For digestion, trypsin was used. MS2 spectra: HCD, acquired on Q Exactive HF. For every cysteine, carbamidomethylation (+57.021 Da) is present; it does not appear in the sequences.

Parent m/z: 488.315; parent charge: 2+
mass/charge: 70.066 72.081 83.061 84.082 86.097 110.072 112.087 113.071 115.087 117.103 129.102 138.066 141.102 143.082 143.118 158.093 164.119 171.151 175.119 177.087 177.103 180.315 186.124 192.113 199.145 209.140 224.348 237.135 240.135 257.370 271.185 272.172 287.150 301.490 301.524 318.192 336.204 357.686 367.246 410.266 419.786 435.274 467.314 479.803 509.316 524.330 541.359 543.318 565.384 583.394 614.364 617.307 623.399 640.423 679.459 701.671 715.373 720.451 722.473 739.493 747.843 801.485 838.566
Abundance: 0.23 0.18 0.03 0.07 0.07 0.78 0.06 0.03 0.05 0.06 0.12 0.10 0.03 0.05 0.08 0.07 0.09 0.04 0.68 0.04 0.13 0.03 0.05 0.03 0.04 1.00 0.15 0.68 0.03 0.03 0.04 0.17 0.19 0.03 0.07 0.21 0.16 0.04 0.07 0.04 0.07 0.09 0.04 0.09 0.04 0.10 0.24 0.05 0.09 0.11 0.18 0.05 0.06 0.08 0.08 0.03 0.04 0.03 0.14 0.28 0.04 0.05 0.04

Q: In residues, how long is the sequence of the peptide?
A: 8 residues long.

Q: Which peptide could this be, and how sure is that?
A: HVVVPLRR (prob. 99%)

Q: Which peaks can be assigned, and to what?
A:
70.066  imm. P
72.081  imm. V
86.097  imm. L/I
110.072  imm. H
112.087  imm. R-17
158.093  y1-17
171.151  int VV-28
175.119  y1
199.145  int VV
209.140  a2
237.135  b2
271.185  y4^2+
318.192  b3-18
336.204  b3
367.246  int PLR
419.786  y7^2+
435.274  b4
479.803  precursor-17^2+
524.330  y4-17
541.359  y4
623.399  y5-17
640.423  y5
722.473  y6-17
739.493  y6
838.566  y7

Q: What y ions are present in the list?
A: y1, y4, y5, y6 and y7.

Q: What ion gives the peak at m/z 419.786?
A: m/z 419.786 is due to y7^2+, that is, the last 7 residues (VVVPLRR), charge 2+.

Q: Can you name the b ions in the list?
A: b2, b3 and b4.

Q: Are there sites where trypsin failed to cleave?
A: It contains 1, located after R7.